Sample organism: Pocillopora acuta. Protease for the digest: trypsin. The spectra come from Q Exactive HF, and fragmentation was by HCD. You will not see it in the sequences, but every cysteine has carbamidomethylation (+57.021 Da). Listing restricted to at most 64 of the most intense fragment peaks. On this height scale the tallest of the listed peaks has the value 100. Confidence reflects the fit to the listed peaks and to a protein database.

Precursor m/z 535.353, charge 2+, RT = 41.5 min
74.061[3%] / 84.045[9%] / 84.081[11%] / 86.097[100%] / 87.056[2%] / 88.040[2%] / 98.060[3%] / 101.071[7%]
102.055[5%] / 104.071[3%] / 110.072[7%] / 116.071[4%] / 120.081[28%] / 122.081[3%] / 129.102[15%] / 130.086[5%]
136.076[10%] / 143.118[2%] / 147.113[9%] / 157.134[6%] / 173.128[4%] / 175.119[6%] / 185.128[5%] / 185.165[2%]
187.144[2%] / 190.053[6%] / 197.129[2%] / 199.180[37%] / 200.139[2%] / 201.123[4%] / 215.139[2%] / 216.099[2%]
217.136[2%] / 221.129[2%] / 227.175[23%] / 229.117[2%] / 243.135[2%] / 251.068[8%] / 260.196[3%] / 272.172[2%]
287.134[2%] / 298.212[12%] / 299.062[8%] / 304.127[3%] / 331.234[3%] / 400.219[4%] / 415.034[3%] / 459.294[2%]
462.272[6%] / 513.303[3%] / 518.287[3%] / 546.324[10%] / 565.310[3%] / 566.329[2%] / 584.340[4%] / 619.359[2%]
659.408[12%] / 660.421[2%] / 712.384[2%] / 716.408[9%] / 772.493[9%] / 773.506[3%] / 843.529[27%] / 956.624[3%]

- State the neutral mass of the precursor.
  Subtract 1.00728 from the m/z and multiply the result by 2: 1068.691 Da.

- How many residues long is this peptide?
  It contains 10 residues.

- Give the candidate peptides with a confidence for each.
  LLALLSQALK
Reliability: 99%

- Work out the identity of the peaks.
  147.11 → y_1+ +K
260.20 → y_2+ +L
331.23 → y_3+ +A
459.29 → y_4+ +Q
546.32 → y_5+ +S
659.41 → y_6+ +L
772.49 → y_7+ +L
843.53 → y_8+ +A
227.18 → b_2+ +LL
298.21 → b_3+ +A
129.10 → y_1-H2O+
130.09 → y_1-NH3+
199.18 → a_2+
157.13 → LA-CO internal
173.13 → LS-CO internal
185.13 → LA internal
201.12 → LS internal
216.10 → SQ internal
287.13 → SQA internal
400.22 → LSQA internal
84.05 → immonium Q-NH3
84.08 → immonium K-NH3
86.10 → immonium L/I
101.07 → immonium Q

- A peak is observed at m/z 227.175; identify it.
  m/z 227.175 represents b_2+, namely the first 2 residues (LL), charge 1+.

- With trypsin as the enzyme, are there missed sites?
  The peptide contains none.

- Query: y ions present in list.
  y1, y2, y3, y4, y5, y6, y7 and y8.